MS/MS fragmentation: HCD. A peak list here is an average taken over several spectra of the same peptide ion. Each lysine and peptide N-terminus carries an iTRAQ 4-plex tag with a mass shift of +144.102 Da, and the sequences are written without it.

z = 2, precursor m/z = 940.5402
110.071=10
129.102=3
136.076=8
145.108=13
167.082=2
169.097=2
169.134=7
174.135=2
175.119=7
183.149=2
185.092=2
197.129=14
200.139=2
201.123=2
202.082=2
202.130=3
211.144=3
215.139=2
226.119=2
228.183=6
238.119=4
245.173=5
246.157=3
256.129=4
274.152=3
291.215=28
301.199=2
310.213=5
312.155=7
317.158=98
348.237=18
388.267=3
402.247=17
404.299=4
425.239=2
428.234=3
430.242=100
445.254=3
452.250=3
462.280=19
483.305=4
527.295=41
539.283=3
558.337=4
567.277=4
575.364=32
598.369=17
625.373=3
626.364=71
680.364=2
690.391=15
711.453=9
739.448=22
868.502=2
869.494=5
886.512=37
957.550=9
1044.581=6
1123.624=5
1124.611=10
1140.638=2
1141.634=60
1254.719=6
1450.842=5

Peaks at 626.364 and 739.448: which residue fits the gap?
The gap comes to 113.084. The residue that fits is leucine or isoleucine (L/I), residue mass 113.084.

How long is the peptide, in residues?
Length: 16 residues.

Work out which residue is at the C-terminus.
Lysine, written K.

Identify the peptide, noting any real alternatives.
1. GDLPVIPSAPVDLNGK - very high, 99%

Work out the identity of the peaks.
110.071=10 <?>
129.102=3 <?>
136.076=8 <?>
145.108=13 <whole tag>
167.082=2 <internal-PS-H2O>
169.097=2 <internal-AP>
169.134=7 <internal-PV-CO>
174.135=2 <a1>
175.119=7 <?>
183.149=2 <internal-LP-CO>
185.092=2 <internal-PS>
197.129=14 <internal-PV>
200.139=2 <?>
201.123=2 <?>
202.082=2 <?>
202.130=3 <b1>
211.144=3 <internal-LP>
215.139=2 <?>
226.119=2 <?>
228.183=6 <?>
238.119=4 <internal-PSA-H2O>
245.173=5 <?>
246.157=3 <?>
256.129=4 <internal-PSA>
274.152=3 <?>
291.215=28 <y1>
301.199=2 <?>
310.213=5 <internal-LPV>
312.155=7 <internal-PVD>
317.158=98 <b2>
348.237=18 <y2>
388.267=3 <?>
402.247=17 <a3>
404.299=4 <?>
425.239=2 <internal-DLPV>
428.234=3 <?>
430.242=100 <b3>
445.254=3 <y3-NH3>
452.250=3 <internal-PSAPV>
462.280=19 <y3>
483.305=4 <?>
527.295=41 <b4>
539.283=3 <internal-PVDLN>
558.337=4 <y4-NH3>
567.277=4 <internal-PSAPVD>
575.364=32 <y4>
598.369=17 <a5>
625.373=3 <?>
626.364=71 <b5>
680.364=2 <?>
690.391=15 <y5>
711.453=9 <a6>
739.448=22 <b6>
868.502=2 <y7-H2O>
869.494=5 <y7-NH3>
886.512=37 <y7>
957.550=9 <y8>
1044.581=6 <y9>
1123.624=5 <y10-H2O>
1124.611=10 <y10-NH3>
1140.638=2 <?>
1141.634=60 <y10>
1254.719=6 <y11>
1450.842=5 <y13>

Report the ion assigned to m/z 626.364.
m/z 626.364, ion b5, the first 5 residues (GDLPV), charge 1+.

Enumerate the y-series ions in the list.
y1, y2, y3, y4, y5, y7, y8, y9, y10, y11 and y13.

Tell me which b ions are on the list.
b1, b2, b3, b4, b5 and b6.